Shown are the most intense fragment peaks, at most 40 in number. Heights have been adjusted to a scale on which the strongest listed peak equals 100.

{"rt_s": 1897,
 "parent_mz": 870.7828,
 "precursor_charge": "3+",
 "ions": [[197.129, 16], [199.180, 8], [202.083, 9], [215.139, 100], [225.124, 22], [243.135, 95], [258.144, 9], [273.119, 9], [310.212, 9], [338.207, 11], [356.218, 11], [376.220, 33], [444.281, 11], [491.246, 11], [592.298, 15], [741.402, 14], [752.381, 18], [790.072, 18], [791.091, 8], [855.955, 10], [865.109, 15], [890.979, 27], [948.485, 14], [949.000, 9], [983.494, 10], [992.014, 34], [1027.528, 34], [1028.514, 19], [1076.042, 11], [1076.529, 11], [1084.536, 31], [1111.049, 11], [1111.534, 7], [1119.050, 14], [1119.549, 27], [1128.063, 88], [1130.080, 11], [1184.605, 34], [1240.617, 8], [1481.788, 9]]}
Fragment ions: [(376.220, "y3"), (491.246, "y4"), (592.298, "y5"), (1240.617, "y10"), (1481.788, "y12"), (741.402, "y12²⁺"), (890.979, "y15²⁺"), (948.485, "y16²⁺"), (992.014, "y17²⁺"), (1027.528, "y18²⁺"), (1128.063, "y20²⁺"), (752.381, "y20³⁺"), (1184.605, "y21²⁺"), (790.072, "y21³⁺"), (243.135, "b2"), (356.218, "b3"), (258.144, "y2-NH3"), (983.494, "y17-NH3²⁺"), (1076.042, "y19-NH3²⁺"), (1119.050, "y20-H2O²⁺"), (1119.549, "y20-NH3²⁺"), (225.124, "b2-H2O"), (338.207, "b3-H2O"), (1111.534, "b11-H2O"), (215.139, "a2"), (865.109, "p-NH3³⁺"), (202.083, "int(SN)"), (273.119, "int(SNA)")]
Candidate: ELISNASDALDKIRYESITDTQK
Confidence: near certain, 99%
Calculated monoisotopic mass: 2609.3184 Da | Error: +3.1 ppm | Backbone bonds with an ion: 11 of 22 | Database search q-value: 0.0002 | Neutral mass: 2609.327 Da

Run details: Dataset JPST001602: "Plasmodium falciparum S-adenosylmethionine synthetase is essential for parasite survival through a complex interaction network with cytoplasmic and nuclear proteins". Sample details: organism: Plasmodium falciparum; strain: NF54; extract: streptavidin pull-down of biotinylated proteins; method: nanoLC-MS/MS Orbitrap Exploris 480 DDA positive mode. Proteins were cut into peptides with trypsin. Fragment ions were generated by HCD.